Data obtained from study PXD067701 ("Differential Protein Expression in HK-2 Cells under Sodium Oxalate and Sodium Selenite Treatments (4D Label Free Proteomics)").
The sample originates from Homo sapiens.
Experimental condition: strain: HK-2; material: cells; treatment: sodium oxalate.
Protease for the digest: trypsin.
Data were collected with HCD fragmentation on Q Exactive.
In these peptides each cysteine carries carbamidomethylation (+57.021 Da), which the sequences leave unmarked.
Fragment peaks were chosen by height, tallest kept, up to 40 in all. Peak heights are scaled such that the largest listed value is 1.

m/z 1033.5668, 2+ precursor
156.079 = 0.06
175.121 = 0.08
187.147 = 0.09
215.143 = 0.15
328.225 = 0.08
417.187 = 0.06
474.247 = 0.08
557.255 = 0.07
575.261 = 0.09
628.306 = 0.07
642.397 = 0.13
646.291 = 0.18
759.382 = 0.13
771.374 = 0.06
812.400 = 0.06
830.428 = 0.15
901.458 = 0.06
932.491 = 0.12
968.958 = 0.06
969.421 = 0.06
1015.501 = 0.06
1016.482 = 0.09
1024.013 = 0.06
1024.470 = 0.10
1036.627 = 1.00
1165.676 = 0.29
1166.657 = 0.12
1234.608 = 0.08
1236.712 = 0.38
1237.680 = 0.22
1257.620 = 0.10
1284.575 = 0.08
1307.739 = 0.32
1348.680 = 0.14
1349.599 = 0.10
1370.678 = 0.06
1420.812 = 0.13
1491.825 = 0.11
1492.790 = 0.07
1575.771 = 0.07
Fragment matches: y10 = 1036.627, y12 = 1236.712, y13 = 1307.739, y11 = 1165.676, b7 = 646.291, b9 = 830.428, y14 = 1420.812, b8 = 759.382, y6 = 642.397, b6 = 575.261, y1 = 175.121, b6-H2O = 557.255, b10 = 901.458, b4 = 417.187, b9-H2O = 812.400
Proposed sequence: DVMASAALAAEPSPLPGSLIR
Chance of being right: 0.90
Calculated monoisotopic mass: 2065.0878 Da; Protein: 40S small subunit processome assembly factor 1 (FSAF1, Q8NDD1); Residues: 61-81; Species: Homo sapiens; Neutral mass: 2065.119 Da; Order not fixed by the main ion series: D1-A4, S5-A6, P12-L15, P16-I20